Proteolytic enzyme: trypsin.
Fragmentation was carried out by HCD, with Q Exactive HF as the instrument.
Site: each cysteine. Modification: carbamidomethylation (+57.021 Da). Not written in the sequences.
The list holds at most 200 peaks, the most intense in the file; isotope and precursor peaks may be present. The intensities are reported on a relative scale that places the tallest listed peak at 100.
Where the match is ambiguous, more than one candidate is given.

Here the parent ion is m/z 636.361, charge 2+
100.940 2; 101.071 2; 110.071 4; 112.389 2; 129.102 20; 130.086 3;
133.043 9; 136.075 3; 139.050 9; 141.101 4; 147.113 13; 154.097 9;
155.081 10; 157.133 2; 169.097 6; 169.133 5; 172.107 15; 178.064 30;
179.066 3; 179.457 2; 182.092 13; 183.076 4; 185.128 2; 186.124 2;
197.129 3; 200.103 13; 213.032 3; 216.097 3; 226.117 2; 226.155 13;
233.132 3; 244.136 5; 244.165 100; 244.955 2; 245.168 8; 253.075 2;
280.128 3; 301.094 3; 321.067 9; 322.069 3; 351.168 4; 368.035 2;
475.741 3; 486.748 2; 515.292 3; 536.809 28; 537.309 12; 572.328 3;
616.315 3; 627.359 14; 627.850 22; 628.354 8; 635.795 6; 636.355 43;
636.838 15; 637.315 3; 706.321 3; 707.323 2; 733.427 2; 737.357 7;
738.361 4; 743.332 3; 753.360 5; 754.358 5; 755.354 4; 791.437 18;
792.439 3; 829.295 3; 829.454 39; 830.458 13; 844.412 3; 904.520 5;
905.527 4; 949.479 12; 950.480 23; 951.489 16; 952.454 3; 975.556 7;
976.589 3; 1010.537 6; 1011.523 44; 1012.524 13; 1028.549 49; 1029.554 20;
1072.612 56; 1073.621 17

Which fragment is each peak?
101.071: a1, 129.102: y1-H2O, 130.086: y1-NH3, 136.075: Imm-Y, 141.101: internal-AP-CO, 147.113: y1, 157.133: internal-AI-CO, 169.097: internal-AP, 172.107: a2, 182.092: b2-H2O, 183.076: b2-NH3, 185.128: internal-AI, 200.103: b2, 226.155: y2-H2O, 244.165: y2, 245.168: y2 isotope, 280.128: b3-NH3, 351.168: b4-NH3, 515.292: y4, 536.809: y9++, 537.309: y9++ isotope, 572.328: y10++, 636.355: precursor++, 791.437: y6, 792.439: y6 isotope, 904.520: y7, 905.527: y7 isotope, 975.556: y8, 1010.537: b9-H2O, 1011.523: b9-NH3, 1012.524: b9-NH3 isotope, 1028.549: b9, 1029.554: b9 isotope, 1072.612: y9, 1073.621: y9 isotope

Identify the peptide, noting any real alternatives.
#1 QAPAIYLRDPK - 0.99